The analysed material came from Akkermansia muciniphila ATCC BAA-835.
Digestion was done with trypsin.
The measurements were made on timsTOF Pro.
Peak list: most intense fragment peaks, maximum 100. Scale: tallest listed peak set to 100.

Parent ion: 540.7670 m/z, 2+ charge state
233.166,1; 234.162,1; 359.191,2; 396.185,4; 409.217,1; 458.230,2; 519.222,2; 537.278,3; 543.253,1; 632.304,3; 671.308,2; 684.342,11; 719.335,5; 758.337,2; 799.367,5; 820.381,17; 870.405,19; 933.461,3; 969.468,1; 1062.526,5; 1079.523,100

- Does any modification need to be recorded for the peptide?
  Yes, carbamidomethylation on C6.

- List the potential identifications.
  FLTSLC[+57.0215]PDK
Confidence: 0.90

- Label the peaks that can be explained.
  233.166 → a2
359.191 → y3
458.230 → y8-H2O 2+
519.222 → y4
632.304 → y5
719.335 → y6
820.381 → y7
933.461 → y8